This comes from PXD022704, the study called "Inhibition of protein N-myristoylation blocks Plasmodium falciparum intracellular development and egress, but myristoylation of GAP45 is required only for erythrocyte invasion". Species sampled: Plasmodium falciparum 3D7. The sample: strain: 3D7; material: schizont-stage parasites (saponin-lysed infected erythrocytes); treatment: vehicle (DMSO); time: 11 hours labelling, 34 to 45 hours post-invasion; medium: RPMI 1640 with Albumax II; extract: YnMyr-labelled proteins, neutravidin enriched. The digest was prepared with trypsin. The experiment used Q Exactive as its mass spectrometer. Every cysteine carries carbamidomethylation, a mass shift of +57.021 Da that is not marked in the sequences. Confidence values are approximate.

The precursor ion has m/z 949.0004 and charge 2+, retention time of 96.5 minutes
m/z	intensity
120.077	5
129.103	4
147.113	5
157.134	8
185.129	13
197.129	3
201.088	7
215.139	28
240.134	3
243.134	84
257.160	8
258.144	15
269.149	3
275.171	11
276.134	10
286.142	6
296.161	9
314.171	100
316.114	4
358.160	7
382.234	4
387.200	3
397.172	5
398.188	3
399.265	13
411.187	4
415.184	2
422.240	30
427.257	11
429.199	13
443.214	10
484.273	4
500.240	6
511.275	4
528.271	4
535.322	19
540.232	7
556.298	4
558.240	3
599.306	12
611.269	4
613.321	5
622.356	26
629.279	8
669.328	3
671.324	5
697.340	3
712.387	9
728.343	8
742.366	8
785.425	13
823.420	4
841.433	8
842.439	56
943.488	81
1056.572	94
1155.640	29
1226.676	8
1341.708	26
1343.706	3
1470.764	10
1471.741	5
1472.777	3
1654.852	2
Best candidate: LEALEDAVLTGYSLFQK, 90% or LEALEDAVLTGYSIFQK, 10%
Molecular formula: C87H137N19O28
Theoretical neutral mass: 1895.9880 Da
Explained intensity: 84%
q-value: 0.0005
Protein: Merozoite surface protein 1 (MSP1, Q8I0U8)
Species: Plasmodium falciparum
Marked peaks for the leading candidate: 314.171 -> b3; 1056.572 -> y9; 243.134 -> b2; 943.488 -> y8; 842.439 -> y7; 422.240 -> y3; 1155.640 -> y10; 215.139 -> a2; 1341.708 -> y12; 622.356 -> y5; 535.322 -> y4; 258.144 -> y2-NH3; 429.199 -> int ALED; 785.425 -> y6; 185.129 -> int AL; 427.257 -> b4; 275.171 -> y2; 443.214 -> int EALE; 276.134 -> int FQ; 296.161 -> b3-H2O; 157.134 -> int AL-CO; 841.433 -> b8; 1226.676 -> y11; 257.160 -> y2-H2O; 742.366 -> b7; 358.160 -> int LED; 201.088 -> int EA; 286.142 -> int DAV; 671.324 -> b6; 147.113 -> y1; 316.114 -> int EDA; 129.103 -> y1-H2O; 823.420 -> b8-H2O; 556.298 -> b5; 415.184 -> int EDAV